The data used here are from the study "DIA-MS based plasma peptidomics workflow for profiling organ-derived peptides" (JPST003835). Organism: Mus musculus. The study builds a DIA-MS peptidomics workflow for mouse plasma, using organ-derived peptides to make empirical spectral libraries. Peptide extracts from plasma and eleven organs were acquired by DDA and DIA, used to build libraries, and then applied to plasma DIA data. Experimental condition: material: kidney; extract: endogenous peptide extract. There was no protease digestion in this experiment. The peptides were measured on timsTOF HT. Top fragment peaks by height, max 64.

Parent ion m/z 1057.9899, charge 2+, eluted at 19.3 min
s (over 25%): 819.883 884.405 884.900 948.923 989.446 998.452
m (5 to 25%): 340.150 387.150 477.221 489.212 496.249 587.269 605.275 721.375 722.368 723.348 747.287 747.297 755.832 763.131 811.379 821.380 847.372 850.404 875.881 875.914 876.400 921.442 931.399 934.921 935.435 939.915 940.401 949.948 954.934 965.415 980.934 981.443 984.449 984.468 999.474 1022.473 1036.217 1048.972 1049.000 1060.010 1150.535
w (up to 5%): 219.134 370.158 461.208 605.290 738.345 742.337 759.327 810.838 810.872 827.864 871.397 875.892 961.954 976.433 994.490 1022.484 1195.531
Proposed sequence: STAVHPQEATQSSWQEEVT
Chance of being right: 0.99
Not ruled out: none close
Mods: none | Molecular formula: C89H135N25O35 | Matched intensity: 71% | Cleavages seen: 11 of 18 | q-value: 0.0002 | Species: Mus musculus | Observed mass: 2113.965 Da | Order not fixed by the main ion series: S1-H5, P6-Q7, S12-W14
Ions assigned:
948.923  b17++
998.452  b18++
884.900  b16++ iso1
884.405  b16++
989.446  b18-H2O++
819.883  b15++
939.915  b17-H2O++
605.275  y5
1048.972  parent-H2O++
477.221  y4
721.375  b7
496.249  b5
921.442  b9
940.401  b17-NH3++
876.400  b16-NH3++ iso1
954.934  y17-H2O++
387.150  int QEE
965.415  y8
489.212  int QSSW
811.379  b15-NH3++
850.404  b8
587.269  y5-H2O
1150.535  b11
875.892  b16-NH3++
810.872  b15-H2O++
994.490  a10
1022.484  b10
219.134  y2